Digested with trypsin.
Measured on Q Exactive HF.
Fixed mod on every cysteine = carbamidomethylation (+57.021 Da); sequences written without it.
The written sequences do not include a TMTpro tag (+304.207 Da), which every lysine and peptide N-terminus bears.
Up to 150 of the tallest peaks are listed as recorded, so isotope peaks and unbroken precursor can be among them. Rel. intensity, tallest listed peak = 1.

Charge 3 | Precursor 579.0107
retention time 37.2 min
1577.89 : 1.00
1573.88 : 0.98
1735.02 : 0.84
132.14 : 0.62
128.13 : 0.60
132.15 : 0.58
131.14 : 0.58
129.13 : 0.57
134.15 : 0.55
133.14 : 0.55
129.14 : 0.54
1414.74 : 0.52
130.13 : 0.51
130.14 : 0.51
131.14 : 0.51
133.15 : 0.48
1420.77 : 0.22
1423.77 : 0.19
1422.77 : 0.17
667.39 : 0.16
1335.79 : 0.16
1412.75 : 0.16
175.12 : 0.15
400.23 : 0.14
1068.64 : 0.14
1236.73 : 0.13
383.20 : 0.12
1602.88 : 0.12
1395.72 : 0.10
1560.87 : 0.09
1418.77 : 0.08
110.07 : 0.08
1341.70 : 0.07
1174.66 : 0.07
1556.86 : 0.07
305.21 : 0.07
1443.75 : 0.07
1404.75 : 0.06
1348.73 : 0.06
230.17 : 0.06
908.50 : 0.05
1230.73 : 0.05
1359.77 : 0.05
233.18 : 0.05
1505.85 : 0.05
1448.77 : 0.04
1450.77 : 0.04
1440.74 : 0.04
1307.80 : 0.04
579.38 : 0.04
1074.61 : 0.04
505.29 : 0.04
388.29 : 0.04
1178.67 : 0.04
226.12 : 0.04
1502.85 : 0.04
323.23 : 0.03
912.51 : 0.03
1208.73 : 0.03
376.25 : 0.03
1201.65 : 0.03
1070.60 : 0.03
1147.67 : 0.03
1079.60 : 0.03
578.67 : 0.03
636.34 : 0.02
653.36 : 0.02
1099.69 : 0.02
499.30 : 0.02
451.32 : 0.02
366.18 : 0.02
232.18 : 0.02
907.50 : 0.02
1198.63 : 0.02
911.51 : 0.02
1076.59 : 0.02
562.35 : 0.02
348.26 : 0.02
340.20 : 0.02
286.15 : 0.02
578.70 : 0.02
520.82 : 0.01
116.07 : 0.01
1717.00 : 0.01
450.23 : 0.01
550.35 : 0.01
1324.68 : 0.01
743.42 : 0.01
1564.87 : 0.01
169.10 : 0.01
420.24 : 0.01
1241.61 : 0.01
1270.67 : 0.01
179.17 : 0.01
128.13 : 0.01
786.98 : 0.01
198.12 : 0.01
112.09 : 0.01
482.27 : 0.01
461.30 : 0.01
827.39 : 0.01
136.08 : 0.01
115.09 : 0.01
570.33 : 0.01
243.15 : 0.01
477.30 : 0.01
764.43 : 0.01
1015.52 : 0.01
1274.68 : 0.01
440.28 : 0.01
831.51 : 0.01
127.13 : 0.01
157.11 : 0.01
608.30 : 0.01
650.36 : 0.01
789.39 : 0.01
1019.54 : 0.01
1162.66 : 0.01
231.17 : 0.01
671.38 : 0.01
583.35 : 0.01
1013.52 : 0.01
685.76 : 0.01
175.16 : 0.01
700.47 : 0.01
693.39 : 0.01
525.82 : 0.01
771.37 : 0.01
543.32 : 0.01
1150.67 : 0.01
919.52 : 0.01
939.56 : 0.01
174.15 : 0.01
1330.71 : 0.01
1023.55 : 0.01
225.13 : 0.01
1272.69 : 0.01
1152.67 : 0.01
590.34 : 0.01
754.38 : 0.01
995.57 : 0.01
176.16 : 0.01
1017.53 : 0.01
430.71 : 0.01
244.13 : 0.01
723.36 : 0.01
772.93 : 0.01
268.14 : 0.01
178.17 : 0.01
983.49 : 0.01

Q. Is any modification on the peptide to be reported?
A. No.

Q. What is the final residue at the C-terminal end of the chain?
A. R (arginine).

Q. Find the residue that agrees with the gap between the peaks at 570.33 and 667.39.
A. Measured gap 97.06 versus residue mass 97.05: a match to proline (P).

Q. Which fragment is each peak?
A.
| m/z | ion |
|---|---|
| 175.12 | y1 |
| 400.23 | y3 |
| 499.30 | y4 |
| 570.33 | y5 |
| 667.39 | y6 |
| 1099.69 | y7 |
| 550.35 | y7++ |
| 1230.73 | y8 |
| 1359.77 | y9 |
| 376.25 | b1 |
| 505.29 | b2 |
| 636.34 | b3 |
| 1068.64 | b4 |
| 583.35 | b5++ |
| 1236.73 | b6 |
| 1335.79 | b7 |
| 157.11 | y1-H2O |
| 286.15 | y2-NH3 |
| 383.20 | y3-NH3 |
| 482.27 | y4-NH3 |
| 650.36 | y6-NH3 |
| 671.38 | y9-H2O++ |
| 525.82 | b4-H2O++ |
| 348.26 | a1 |
| 477.30 | a2 |
| 1208.73 | a6 |
| 1307.80 | a7 |
| 1735.02 | precursor |
| 112.09 | imm. R-NH3 |
| 305.21 | cleaved tag |
| 127.13 | reporter |
| 128.13 | reporter |
| 128.13 | reporter |
| 129.13 | reporter |
| 129.14 | reporter |
| 130.13 | reporter |
| 130.14 | reporter |
| 131.14 | reporter |
| 131.14 | reporter |
| 132.14 | reporter |
| 132.15 | reporter |
| 133.14 | reporter |
| 133.15 | reporter |
| 134.15 | reporter |

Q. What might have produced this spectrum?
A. {"AEMKPAVPQR": "99%"}

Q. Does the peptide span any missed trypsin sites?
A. It has none.